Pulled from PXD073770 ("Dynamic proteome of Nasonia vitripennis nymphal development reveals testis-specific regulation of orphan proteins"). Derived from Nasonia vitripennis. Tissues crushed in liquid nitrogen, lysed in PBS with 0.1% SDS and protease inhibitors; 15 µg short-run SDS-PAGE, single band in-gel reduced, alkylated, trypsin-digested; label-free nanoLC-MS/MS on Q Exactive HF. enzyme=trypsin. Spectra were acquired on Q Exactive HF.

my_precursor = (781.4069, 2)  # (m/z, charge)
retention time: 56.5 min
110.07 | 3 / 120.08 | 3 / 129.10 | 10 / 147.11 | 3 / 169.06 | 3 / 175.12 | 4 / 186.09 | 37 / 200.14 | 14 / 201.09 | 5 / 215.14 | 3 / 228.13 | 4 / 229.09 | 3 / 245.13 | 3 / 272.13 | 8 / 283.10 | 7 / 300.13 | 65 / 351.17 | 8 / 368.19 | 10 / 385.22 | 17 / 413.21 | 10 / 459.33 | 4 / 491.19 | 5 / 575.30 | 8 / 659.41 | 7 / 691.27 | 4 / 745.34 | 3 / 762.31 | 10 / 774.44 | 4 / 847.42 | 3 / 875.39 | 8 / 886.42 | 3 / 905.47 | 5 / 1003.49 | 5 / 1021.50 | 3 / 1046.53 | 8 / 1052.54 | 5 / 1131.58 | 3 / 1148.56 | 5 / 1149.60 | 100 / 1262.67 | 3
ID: ANNIPFMDAEALKK
Estimated confidence: confident
Runners-up: nothing close
Modified residues: none
Molecular formula: C69H112N18O21S
Explained intensity: 82%
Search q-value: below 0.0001
Protein match: Large ribosomal subunit protein uL1 (100115429, A0A7M7GFF0)
Position in protein: 79-92
Organism: Nasonia vitripennis
Precursor neutral mass: 1560.799 Da
Residues the ladder does not order: A1-N2, A9-E10, A11-K13
Ion assignments:
ion	m/z
y1+	147.11
y4+	459.33
y6+	659.41
y7+	774.44
y8+	905.47
y9+	1052.54
y10+	1149.60
y10++	575.30
y11+	1262.67
b2+	186.09
b3+	300.13
b4+	413.21
y1-H2O+	129.10
y10-H2O+	1131.58
b2-NH3+	169.06
b3-NH3+	283.10
a3+	272.13
a4+	385.22
internal NI-CO	200.14
internal AE	201.09
internal NI	228.13
internal NN	229.09
internal PF	245.13
internal PFMD	491.19
internal PFMDAE	691.27
immonium F	120.08